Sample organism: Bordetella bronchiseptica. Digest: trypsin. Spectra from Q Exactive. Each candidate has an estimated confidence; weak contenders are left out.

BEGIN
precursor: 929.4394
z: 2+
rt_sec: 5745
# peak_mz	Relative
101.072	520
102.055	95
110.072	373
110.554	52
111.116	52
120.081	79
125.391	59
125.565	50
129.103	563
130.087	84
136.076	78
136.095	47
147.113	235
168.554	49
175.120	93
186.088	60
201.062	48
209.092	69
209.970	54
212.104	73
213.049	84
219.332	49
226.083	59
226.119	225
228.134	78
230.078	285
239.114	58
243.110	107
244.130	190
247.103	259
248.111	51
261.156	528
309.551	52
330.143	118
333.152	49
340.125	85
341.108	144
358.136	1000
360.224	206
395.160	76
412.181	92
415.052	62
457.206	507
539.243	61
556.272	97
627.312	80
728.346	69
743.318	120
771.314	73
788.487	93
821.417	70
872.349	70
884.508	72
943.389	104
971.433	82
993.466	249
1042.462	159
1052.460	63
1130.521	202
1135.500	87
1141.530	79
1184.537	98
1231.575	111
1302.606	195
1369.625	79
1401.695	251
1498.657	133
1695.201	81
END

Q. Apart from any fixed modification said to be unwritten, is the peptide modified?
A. No.

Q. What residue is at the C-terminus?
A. K, lysine.

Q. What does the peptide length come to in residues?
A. It has 17 residues.

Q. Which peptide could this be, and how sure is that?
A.
* DNQVVATHGDFNAEVNK 99%

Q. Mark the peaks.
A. 101.072 [Imm-Q] | 102.055 [Imm-E] | 110.072 [Imm-H] | 120.081 [Imm-F] | 129.103 [y1-H2O] | 130.087 [y1-NH3] | 147.113 [y1] | 186.088 [internal NA] | 213.049 [b2-NH3] | 228.134 [internal QV] | 230.078 [b2] | 239.114 [internal TH] | 243.110 [internal NQ] | 244.130 [y2-NH3] | 261.156 [y2] | 330.143 [a3] | 340.125 [b3-H2O] | 341.108 [b3-NH3] | 358.136 [b3] | 360.224 [y3] | 457.206 [b4] | 539.243 [b5-NH3] | 556.272 [b5] | 627.312 [b6] | 821.417 [y7] | 993.466 [y9] | 1130.521 [y10] | 1184.537 [b11] | 1231.575 [y11] | 1302.606 [y12] | 1369.625 [b13] | 1498.657 [b14]

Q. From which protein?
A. Periplasmic nitrate reductase (napA, Q7WIQ1), residues 61 to 77.

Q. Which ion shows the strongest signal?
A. The signal at m/z 358.136 corresponds to b3, namely the first 3 residues (DNQ), charge 1+.

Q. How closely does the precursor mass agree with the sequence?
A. Taking 929.4399 as the calculated m/z, the error equals -0.6 ppm.